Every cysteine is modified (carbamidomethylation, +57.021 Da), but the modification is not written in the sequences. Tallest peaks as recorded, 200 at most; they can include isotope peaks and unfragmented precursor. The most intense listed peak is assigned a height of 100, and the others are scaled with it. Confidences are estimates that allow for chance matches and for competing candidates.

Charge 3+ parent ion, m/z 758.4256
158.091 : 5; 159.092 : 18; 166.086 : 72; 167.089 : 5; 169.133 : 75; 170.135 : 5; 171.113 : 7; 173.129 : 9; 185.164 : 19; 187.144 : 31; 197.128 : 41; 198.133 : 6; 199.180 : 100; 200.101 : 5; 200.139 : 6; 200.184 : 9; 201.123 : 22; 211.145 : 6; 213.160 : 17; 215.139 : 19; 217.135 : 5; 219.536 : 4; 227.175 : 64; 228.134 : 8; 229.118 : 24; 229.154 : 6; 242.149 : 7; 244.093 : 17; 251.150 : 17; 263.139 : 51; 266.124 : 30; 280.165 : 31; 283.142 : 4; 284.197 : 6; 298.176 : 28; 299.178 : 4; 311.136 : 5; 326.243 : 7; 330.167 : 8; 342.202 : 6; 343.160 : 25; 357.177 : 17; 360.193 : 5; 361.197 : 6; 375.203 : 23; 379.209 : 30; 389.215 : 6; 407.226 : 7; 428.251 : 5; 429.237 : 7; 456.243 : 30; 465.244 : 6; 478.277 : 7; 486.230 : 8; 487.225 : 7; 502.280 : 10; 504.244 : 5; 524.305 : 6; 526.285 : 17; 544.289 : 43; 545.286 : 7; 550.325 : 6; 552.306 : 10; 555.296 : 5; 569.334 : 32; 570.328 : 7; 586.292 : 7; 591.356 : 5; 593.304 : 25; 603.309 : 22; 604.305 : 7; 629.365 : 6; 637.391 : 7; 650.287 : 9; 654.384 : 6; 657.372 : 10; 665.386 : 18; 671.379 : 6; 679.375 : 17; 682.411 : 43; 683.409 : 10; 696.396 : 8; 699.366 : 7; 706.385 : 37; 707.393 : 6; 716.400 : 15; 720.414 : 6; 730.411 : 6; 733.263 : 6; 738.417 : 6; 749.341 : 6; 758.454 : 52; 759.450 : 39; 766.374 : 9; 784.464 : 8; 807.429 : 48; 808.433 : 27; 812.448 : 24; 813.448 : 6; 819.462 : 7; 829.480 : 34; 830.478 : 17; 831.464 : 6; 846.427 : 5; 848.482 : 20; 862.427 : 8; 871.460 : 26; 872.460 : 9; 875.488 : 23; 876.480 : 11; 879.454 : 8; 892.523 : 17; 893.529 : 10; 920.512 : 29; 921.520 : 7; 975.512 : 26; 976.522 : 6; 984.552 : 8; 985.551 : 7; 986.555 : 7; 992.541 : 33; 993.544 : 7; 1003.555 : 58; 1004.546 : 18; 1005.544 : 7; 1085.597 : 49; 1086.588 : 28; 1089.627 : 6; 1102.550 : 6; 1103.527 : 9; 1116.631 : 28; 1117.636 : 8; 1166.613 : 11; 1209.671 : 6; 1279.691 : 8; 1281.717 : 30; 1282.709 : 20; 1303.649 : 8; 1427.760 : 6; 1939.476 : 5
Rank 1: IIVENLFYPVTLDVLHQIF
Assignment confidence: 99%
Next best: none close
Bonds covered: 13 of 18
Protein match: Polypyrimidine tract-binding protein 1 (PTBP1, P26599)
Protein positions: 186-204
Species: Homo sapiens
Precursor neutral mass: 2272.255 Da
Matched peaks: y1+ (166.09) | y3+ (407.23) | y4+ (544.29) | y5+ (657.37) | y7+ (871.46) | y8+ (984.55) | y9+ (1085.60) | y11+ (1281.72) | b2+ (227.18) | b3+ (326.24) | b5+ (569.33) | b6+ (682.41) | b7+ (829.48) | b8+ (992.54) | y3-H2O+ (389.22) | y12-NH3+ (1427.76) | b5-NH3+ (552.31) | b6-NH3+ (665.39) | b7-NH3+ (812.45) | b8-NH3+ (975.51) | a2+ (199.18) | internal PVT-H2O (280.17) | internal PVT (298.18) | internal TLD (330.17) | internal IVE (342.20) | internal VEN (343.16) | internal ENL (357.18) | internal YPV (360.19) | internal NLF (375.20) | internal LHQ (379.21) | internal IVEN (456.24) | internal DVLH (465.24) | internal VLHQ (478.28) | internal ENLF (504.24) | internal PVTLD (526.29) | y1+ M+1 (167.09) | a2+ M+1 (200.18) | internal PVT M+1 (299.18) | b6+ M+1 (683.41) | b7-NH3+ M+1 (813.45) | b7+ M+1 (830.48) | y7+ M+1 (872.46) | b8-NH3+ M+1 (976.52) | y8+ M+1 (985.55) | y8+ M+2 (986.56) | b8+ M+1 (993.54) | y11+ M+1 (1282.71)

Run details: The sample was prepared from Homo sapiens. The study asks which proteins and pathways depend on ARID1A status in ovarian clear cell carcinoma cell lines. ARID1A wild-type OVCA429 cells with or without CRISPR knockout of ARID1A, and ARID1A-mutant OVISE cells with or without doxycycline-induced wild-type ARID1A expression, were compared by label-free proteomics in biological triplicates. Sample conditions: strain: OVISE; material: cultured cells; genotype: ARID1A mutant with tet-inducible wild-type ARID1A; treatment: vehicle (DMSO); time: 96 h; medium: RPMI 1640 with 10% fetal calf serum. Fragmentation type: HCD.